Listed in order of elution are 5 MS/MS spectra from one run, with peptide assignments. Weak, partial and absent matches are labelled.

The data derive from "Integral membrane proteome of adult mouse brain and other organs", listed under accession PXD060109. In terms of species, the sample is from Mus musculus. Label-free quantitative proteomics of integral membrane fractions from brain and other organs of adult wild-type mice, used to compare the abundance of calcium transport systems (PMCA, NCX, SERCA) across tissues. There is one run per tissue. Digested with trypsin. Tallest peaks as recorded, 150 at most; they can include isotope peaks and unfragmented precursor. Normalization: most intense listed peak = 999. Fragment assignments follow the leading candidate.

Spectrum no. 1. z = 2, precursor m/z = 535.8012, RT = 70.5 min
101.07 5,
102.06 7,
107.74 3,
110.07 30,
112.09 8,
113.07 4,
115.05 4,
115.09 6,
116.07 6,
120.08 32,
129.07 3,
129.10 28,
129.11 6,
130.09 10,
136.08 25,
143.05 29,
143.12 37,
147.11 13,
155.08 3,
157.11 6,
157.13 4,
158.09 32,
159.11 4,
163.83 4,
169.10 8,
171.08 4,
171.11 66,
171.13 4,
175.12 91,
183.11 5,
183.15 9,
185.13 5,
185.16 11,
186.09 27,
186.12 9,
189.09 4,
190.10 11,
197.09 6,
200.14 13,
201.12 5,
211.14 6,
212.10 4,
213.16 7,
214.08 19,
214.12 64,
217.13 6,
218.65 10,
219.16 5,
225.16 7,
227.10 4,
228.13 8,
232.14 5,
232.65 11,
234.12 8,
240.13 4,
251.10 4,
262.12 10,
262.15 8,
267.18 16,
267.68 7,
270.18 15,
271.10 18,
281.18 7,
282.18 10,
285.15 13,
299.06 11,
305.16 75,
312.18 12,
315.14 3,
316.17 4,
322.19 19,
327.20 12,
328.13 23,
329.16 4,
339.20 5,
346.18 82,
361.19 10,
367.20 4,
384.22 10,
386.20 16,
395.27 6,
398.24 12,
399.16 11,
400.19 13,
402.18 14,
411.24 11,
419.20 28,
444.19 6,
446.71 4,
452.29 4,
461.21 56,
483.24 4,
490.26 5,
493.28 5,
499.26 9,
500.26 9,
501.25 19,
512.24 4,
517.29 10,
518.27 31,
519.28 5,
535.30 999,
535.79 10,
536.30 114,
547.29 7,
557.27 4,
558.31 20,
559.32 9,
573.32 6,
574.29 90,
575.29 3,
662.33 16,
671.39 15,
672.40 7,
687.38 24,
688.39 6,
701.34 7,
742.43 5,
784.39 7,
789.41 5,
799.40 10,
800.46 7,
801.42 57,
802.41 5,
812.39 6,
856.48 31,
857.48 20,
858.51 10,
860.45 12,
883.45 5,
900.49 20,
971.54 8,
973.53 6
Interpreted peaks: 175.12 is y1 +R; 232.14 is y2 +G; 346.18 is y3 +N; 461.21 is y4 +N[Deamidated]; 574.29 is y5 +L; 687.38 is y6 +I; 801.42 is y7 +N; 900.49 is y8 +V; 971.54 is y9 +A; 171.11 is b2 +VA; 270.18 is b3 +V; 384.22 is b4 +N; 157.11 is y1-H2O; 158.09 is y1-NH3; 444.19 is y4-NH3; 557.27 is y5-NH3; 784.39 is y7-NH3; 883.45 is y8-NH3; 367.20 is b4-NH3; 143.12 is a2; 285.15 is int(AVN); 327.20 is int(VNI); 398.24 is int(AVNI); 112.09 is immonium R-NH3; 129.11 is immonium R; 575.29 is y5 13C
Best hit: VAVNILN[Deamidated]NGR
Confidence in the match: 0.90
Alternative assignments: VAVNILNN[Deamidated]GR - 0.05
The doubt is over which residue is modified.
Calculated monoisotopic mass: 1069.5880 Da
Mass error: -0.1 ppm
Matched intensity: 23%
Species: Mus musculus

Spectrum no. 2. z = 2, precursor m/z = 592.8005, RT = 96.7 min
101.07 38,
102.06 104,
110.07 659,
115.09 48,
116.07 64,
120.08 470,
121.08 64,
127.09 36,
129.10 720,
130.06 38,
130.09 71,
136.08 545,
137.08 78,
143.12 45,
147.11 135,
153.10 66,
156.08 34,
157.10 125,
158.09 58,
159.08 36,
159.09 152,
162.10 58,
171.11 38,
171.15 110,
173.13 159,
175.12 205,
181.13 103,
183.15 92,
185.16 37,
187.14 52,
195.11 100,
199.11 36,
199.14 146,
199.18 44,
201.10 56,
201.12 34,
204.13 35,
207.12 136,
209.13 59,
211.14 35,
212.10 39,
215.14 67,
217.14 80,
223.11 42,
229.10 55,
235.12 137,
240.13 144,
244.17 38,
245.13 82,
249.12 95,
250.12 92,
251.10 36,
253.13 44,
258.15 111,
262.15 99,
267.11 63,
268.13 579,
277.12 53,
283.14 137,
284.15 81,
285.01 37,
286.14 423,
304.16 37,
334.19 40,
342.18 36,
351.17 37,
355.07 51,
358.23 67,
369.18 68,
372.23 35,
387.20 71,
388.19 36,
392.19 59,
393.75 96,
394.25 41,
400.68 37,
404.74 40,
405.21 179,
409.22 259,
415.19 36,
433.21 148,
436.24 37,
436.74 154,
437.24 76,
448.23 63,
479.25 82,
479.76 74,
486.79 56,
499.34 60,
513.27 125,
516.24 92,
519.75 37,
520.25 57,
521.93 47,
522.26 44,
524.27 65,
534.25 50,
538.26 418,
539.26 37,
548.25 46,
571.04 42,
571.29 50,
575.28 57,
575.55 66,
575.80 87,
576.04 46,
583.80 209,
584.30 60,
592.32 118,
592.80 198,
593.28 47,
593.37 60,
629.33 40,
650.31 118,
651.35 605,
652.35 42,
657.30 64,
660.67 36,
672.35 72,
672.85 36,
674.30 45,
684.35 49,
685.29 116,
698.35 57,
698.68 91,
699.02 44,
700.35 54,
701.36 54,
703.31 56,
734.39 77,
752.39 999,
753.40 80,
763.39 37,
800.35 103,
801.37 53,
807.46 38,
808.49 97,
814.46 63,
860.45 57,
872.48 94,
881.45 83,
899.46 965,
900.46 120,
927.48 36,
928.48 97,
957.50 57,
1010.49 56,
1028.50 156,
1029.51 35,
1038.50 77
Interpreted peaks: 175.12 is y1 +R; 262.15 is y2 +S; 409.22 is y3 +F; 538.26 is y4 +E; 651.35 is y5 +L; 752.39 is y6 +T; 899.46 is y7 +F; 1028.50 is y8 +E; 157.10 is b1 +[Formyl]-K; 286.14 is b2 +E; 433.21 is b3 +F; 534.25 is b4 +T; 1010.49 is b8; 158.09 is y1-NH3; 245.13 is y2-NH3; 392.19 is y3-NH3; 520.25 is y4-H2O; 734.39 is y6-H2O; 881.45 is y7-H2O; 268.13 is b2-H2O; 516.24 is b4-H2O; 629.33 is b5-H2O; 129.10 is a1; 258.15 is a2; 405.21 is a3; 583.80 is precursor-H2O++; 592.80 is precursor++; 187.14 is int(TL-CO); 215.14 is int(TL); 249.12 is int(FT); 277.12 is int(EF); 102.06 is immonium E; 120.08 is immonium F; 121.08 is immonium F 13C; 539.26 is y4 13C; 584.30 is precursor-H2O++ 13C; 652.35 is y5 13C; 753.40 is y6 13C; 900.46 is y7 13C; 1029.51 is y8 13C
Best hit: [Formyl]-KEFTLEFSR
Confidence in the match: 0.65
Alternative assignments: K[Formyl]EFTLEFSR - 0.20
The doubt is over which residue is modified.

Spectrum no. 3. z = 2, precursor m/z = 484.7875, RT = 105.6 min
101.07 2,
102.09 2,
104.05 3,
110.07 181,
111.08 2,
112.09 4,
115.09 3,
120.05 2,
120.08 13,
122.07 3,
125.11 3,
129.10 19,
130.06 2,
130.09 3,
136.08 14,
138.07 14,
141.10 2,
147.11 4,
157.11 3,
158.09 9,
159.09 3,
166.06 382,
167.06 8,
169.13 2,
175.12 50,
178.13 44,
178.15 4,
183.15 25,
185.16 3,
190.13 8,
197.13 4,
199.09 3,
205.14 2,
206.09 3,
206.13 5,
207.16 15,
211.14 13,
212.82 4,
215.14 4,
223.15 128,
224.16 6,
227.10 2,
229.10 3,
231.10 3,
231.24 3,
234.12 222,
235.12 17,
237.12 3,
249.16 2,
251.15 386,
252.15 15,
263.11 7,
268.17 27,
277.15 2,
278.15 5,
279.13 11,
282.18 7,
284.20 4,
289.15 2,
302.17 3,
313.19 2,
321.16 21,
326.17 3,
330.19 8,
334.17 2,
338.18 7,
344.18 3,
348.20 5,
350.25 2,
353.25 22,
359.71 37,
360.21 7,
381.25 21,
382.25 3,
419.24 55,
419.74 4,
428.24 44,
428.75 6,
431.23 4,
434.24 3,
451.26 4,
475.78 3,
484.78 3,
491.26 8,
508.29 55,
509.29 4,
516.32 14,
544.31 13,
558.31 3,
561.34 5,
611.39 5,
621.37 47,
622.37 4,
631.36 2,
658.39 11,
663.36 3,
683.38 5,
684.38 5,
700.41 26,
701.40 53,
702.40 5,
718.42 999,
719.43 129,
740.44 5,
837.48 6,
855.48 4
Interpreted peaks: 175.12 is y1 +R; 338.18 is y2 +Y; 451.26 is y3 +L; 508.29 is y4 +G; 621.37 is y5 +L; 718.42 is y6 +P; 359.71 is y6++; 855.48 is y7 +H; 428.24 is y7++; 251.15 is b2 +IH; 348.20 is b3 +P; 157.11 is y1-H2O; 158.09 is y1-NH3; 321.16 is y2-NH3; 434.24 is y3-NH3; 491.26 is y4-NH3; 701.40 is y6-NH3; 330.19 is b3-H2O; 223.15 is a2; 475.78 is precursor-H2O++; 183.15 is int(PL-CO); 211.14 is int(PL); 249.16 is int(LY-CO); 268.17 is int(PLG); 277.15 is int(LY); 284.20 is int(LGL); 334.17 is int(GLY); 381.25 is int(PLGL); 544.31 is int(PLGLY); 110.07 is immonium H; 112.09 is immonium R-NH3; 136.08 is immonium Y; 111.08 is immonium H 13C; 224.16 is a2 13C; 252.15 is b2 13C; 360.21 is y6++ 13C; 382.25 is int(PLGL) 13C; 428.75 is y7++ 13C; 509.29 is y4 13C; 622.37 is y5 13C; 702.40 is y6-NH3 13C; 719.43 is y6 13C
Best hit: IHPLGLYR
Confidence in the match: 0.99
Calculated monoisotopic mass: 967.5603 Da
Mass error: +0.1 ppm
Matched intensity: 69%
Species: Mus musculus

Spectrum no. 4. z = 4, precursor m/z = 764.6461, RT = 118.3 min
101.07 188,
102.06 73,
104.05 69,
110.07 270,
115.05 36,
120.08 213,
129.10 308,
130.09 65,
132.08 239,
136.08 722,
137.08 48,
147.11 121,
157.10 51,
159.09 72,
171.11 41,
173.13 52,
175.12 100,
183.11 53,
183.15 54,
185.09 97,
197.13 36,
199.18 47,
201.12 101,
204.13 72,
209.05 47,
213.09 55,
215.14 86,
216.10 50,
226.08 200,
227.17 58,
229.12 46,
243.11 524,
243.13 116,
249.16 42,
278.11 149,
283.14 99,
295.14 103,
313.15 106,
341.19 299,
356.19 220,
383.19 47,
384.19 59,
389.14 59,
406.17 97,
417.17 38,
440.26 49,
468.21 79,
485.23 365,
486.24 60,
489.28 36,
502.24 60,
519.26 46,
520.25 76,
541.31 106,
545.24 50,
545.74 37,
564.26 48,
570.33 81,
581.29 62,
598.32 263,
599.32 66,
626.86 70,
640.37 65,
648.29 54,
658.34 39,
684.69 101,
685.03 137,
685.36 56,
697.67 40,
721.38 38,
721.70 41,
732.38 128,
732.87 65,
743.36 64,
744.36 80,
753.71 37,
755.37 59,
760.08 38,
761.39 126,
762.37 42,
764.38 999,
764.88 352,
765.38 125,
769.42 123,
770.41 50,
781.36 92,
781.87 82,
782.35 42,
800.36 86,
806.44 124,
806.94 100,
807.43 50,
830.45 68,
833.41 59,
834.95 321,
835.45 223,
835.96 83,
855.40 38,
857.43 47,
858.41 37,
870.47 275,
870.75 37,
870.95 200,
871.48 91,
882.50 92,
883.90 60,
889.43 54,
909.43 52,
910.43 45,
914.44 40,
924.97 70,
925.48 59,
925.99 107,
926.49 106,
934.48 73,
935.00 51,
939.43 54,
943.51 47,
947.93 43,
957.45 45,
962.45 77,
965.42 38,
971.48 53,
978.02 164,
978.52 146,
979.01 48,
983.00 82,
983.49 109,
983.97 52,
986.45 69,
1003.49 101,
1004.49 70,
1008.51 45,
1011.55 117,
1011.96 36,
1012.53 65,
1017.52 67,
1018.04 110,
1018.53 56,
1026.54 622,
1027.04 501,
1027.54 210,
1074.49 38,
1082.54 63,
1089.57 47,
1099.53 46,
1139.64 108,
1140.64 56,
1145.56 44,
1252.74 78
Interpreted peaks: 147.11 is y1 +K; 204.13 is y2 +G; 341.19 is y3 +H; 440.26 is y4 +V; 541.31 is y5 +T; 640.37 is y6 +V; 769.42 is y7 +E; 882.50 is y8 +I; 1011.55 is y9 +E; 1139.64 is y10 +K; 570.33 is y10++; 1252.74 is y11 +I; 626.86 is y11++; 806.44 is y14++ +PFD; 834.95 is y15++ +G; 870.47 is y16++ +A; 934.48 is y17++ +Q; 978.02 is y18++ +S; 1026.54 is y19++ +P; 684.69 is y19+++; 243.11 is b2 +NQ; 356.19 is b3 +L; 485.23 is b4 +E; 598.32 is b5 +I; 761.39 is b6 +Y; 1003.49 is b8 +NQ; 129.10 is y1-H2O; 130.09 is y1-NH3; 925.99 is y17-NH3++; 1017.52 is y19-H2O++; 1018.04 is y19-NH3++; 226.08 is b2-NH3; 468.21 is b4-NH3; 581.29 is b5-NH3; 743.36 is b6-H2O; 744.36 is b6-NH3; 857.43 is b7-H2O; 858.41 is b7-NH3; 986.45 is b8-NH3; 1082.54 is b9-H2O; 157.10 is int(PS-CO); 173.13 is int(VT-CO); 183.11 is int(VT-H2O); 185.09 is int(PS); 201.12 is int(VT); 215.14 is int(LE-CO); 216.10 is int(SQ); 229.12 is int(DI); 243.13 is int(LE); 278.11 is int(YN); 295.14 is int(QPS-H2O); 313.15 is int(QPS); 384.19 is int(PSQA); 406.17 is int(YNQ); 417.17 is int(GPFD); 519.26 is int(IYNQ); 101.07 is immonium Q; 102.06 is immonium E; 110.07 is immonium H; 120.08 is immonium F; 136.08 is immonium Y; 137.08 is immonium Y 13C; 486.24 is b4 13C; 599.32 is b5 13C; 685.03 is y19+++ 13C; 685.36 is y19+++ 13C2; 806.94 is y14++ 13C; 835.45 is y15++ 13C; 835.96 is y15++ 13C2; 926.49 is y17-NH3++ 13C; 978.52 is y18++ 13C; 1004.49 is b8 13C; 1018.53 is y19-NH3++ 13C; 1027.04 is y19++ 13C; 1027.54 is y19++ 13C2; 1140.64 is y10 13C
Best hit: NQLEIYNQPSQAGPFDIKEIEVTVHGK as its M+1 isotope
Confidence in the match: 0.99
Calculated monoisotopic mass: 3053.5458 Da
Matched intensity: 65%
Species: Mus musculus

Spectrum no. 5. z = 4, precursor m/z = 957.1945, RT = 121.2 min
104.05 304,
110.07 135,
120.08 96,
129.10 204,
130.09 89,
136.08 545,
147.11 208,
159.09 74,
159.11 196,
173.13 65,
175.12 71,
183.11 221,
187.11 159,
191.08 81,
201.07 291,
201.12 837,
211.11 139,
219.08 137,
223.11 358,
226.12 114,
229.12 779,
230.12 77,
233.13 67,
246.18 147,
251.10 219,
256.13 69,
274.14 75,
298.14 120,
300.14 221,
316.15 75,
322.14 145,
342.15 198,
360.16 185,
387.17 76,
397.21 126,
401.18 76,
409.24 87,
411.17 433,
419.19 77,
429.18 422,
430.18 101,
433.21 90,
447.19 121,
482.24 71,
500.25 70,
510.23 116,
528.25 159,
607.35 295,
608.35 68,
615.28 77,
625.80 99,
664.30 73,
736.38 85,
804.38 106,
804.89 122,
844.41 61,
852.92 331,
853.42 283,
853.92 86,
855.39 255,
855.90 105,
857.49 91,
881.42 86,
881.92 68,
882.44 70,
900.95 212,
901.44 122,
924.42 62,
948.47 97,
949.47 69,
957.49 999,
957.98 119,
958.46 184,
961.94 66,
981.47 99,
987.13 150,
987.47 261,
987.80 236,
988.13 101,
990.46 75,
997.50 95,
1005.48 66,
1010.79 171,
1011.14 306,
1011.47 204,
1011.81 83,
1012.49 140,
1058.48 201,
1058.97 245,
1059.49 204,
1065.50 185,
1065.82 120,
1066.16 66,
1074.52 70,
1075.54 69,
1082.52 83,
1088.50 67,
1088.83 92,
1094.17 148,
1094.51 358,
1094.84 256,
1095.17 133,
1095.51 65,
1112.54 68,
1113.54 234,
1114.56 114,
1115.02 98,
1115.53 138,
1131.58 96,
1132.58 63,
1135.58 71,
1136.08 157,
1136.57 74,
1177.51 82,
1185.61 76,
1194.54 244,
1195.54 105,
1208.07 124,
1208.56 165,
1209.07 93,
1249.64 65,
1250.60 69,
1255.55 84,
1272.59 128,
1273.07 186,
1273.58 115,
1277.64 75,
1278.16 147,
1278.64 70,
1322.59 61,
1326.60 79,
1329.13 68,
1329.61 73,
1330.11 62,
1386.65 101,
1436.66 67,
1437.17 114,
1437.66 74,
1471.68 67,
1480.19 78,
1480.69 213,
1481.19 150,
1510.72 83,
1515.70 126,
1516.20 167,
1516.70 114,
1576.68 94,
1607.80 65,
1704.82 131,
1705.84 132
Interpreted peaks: 147.11 is y1 +K; 246.18 is y2 +V; 409.24 is y3 +Y; 607.35 is y5 +PT; 736.38 is y6 +E; 1012.49 is y8 +FE; 1113.54 is y9 +T; 1250.60 is y10 +H; 625.80 is y10++; 1510.72 is y12 +PY; 804.38 is y13++ +P; 1704.82 is y14 +P; 852.92 is y14++; 1058.48 is y17++ +H[Carbamidomethyl]GC[Carbamidomethyl]; 1115.02 is y18++ +L; 1208.07 is y19++ +W; 1272.59 is y20++ +E; 1329.13 is y21++ +L; 924.42 is y22+++ +N; 1436.66 is y23++ +T; 1480.19 is y24++ +S; 987.13 is y24+++; 1515.70 is y25++ +A; 1010.79 is y25+++; 1094.17 is y27+++ +SY; 229.12 is b2 +EV; 360.16 is b3 +M; 447.19 is b4 +S; 981.47 is b17++; 129.10 is y1-H2O; 130.09 is y1-NH3; 1471.68 is y24-NH3++; 211.11 is b2-H2O; 342.15 is b3-H2O; 429.18 is b4-H2O; 528.25 is b5-H2O; 615.28 is b6-H2O; 201.12 is a2; 419.19 is a4; 159.11 is int(SV-CO); 187.11 is int(SV); 191.08 is int(MS-CO); 201.07 is int(MS-H2O); 219.08 is int(MS); 223.11 is int(SY-CO); 251.10 is int(SY); 256.13 is int(SVS-H2O); 274.14 is int(SVS); 322.14 is int(SYA); 104.05 is immonium M; 110.07 is immonium H; 120.08 is immonium F; 136.08 is immonium Y; 159.09 is immonium W; 230.12 is b2 13C; 430.18 is b4-H2O 13C; 608.35 is y5 13C; 804.89 is y13++ 13C; 853.42 is y14++ 13C; 853.92 is y14++ 13C2; 987.47 is y24+++ 13C; 987.80 is y24+++ 13C2; 988.13 is y24+++ 13C3; 1094.51 is y27+++ 13C; 1094.84 is y27+++ 13C2; 1095.17 is y27+++ 13C3; 1115.53 is y18++ 13C; 1208.56 is y19++ 13C; 1209.07 is y19++ 13C2; 1437.17 is y23++ 13C; 1437.66 is y23++ 13C2; 1480.69 is y24++ 13C; 1481.19 is y24++ 13C2; 1516.20 is y25++ 13C; 1516.70 is y25++ 13C2; 1705.84 is y14 13C
Best hit: EVMSVSYASTNLEWLH[Carbamidomethyl]GC[Carbamidomethyl]PPPYHTFEEPTYVK
Confidence in the match: 0.75